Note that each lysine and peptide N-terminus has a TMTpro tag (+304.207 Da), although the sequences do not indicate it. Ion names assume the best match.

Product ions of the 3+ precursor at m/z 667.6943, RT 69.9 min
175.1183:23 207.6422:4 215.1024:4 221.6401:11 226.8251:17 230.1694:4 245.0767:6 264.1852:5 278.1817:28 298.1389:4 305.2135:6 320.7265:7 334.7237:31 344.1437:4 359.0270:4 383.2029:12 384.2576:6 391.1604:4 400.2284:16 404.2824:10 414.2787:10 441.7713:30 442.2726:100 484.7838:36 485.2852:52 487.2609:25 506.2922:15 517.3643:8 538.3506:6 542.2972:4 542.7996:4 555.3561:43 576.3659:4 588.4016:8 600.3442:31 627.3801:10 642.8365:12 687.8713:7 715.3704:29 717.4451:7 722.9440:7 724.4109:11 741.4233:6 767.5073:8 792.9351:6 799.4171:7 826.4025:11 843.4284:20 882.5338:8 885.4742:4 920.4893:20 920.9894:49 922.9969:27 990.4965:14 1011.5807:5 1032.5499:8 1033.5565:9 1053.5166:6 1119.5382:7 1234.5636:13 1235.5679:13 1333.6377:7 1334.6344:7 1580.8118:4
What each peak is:
175.1183 y1 +R
400.2284 y3 +PQ
487.2609 y4 +S
600.3442 y5 +I
715.3704 y6 +D
843.4284 y7 +Q
990.4965 y8 +F
1119.5382 y9 +E
1234.5636 y10 +D
1333.6377 y11 +V
442.2726 b1 +H
221.6401 b1++
555.3561 b2 +I
278.1817 b2++
334.7237 b3++ +L
767.5073 b4 +V
384.2576 b4++
882.5338 b5 +D
441.7713 b5++
1011.5807 b6 +E
506.2922 b6++
383.2029 y3-NH3
826.4025 y7-NH3
414.2787 a1
215.1024 int(VD)
245.0767 int(DE)
344.1437 int(VDE)
391.1604 int(FQD)
305.2135 whole tag
1235.5679 y10 isotope
1334.6344 y11 isotope
Proposed sequence: HILVDEFQDISPQR [confident, 99%]
Precursor error: -2.1 ppm | Matched intensity: 59% | Bond coverage: 12 of 13 | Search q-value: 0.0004 | Order not fixed by the main ion series: P12-Q13
Probably mixed in: VLAEAEDARNPLLER (3+), giving b2 517.3643, b3 588.4016, y5 627.3801, b4 717.4451, y6 741.4233, b7 1032.5499

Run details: Enzymatic digestion was performed using trypsin. Run on Orbitrap Fusion Lumos.